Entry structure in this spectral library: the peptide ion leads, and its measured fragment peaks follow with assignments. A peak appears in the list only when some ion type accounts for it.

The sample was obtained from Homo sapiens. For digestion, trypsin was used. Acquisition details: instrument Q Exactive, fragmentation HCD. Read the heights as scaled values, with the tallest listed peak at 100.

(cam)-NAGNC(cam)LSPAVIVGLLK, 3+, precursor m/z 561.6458
129.101 14 y1-18
133.042 19 imm(C(cam))
141.101 26 int PA-28
144.076 17 a1
147.112 22 y1
169.096 50 int PA
172.070 22 b1
215.112 38 a2
243.107 58 b2
256.128 12 int SPA
260.196 21 y2
268.163 36 int PAV
270.179 18 int IVG
332.100 17 int GNC(cam)
361.151 11 int C(cam)LS
381.247 21 int PAVI
383.263 18 int AVIV
414.170 32 b4
430.300 42 y4
455.307 44 y9(2+)
529.367 48 y5
537.336 19 int PAVIVG
557.173 16 b5-17
574.200 100 b5
642.451 51 y6
741.517 50 y7
812.553 40 y8
909.608 97 y9
996.639 27 y10
Chance of being right: 90%

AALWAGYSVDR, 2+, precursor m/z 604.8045
86.096 97 imm(L/I)
115.086 9 a2
136.075 8 imm(Y)
143.081 20 b2
159.091 67 imm(W)
175.118 35 y1
230.129 5 int WA-28
256.164 23 b3
258.122 7 int WA
272.174 12 int LW-28
273.118 5 y2-17
300.169 13 int LW
371.203 6 y3-18
414.247 5 a4
442.243 11 b4
468.711 6 y8-17(2+)
476.243 13 y4
513.277 6 b5
639.306 11 y5
696.326 75 y6
767.363 100 y7
953.440 50 y8
1066.519 6 y9
Chance of being right: 99%

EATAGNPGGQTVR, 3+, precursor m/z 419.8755
87.055 21 imm(N)
101.071 27 imm(Q)
102.055 20 a1
173.091 42 a2
175.118 50 y1
183.076 28 b2-18
284.122 26 b3-18
344.155 17 int TAGN
357.696 92 y7(2+)
375.233 36 y3
503.290 17 y4
560.312 91 y5
617.333 100 y6
714.384 51 y7
Chance of being right: 99%

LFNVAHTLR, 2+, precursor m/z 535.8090
86.096 100 imm(L/I)
87.055 11 imm(N)
110.071 24 imm(H)
120.080 60 imm(F)
175.118 18 y1
186.122 13 int NV-28
214.117 7 int NV
233.163 51 a2
261.157 22 b2
262.114 15 int FN
299.172 15 y5(2+)
375.200 27 b3
389.246 12 y3
405.731 12 y7(2+)
479.264 12 y8(2+)
526.307 26 y4
597.343 60 y5
696.411 25 y6
810.453 68 y7
Chance of being right: 99%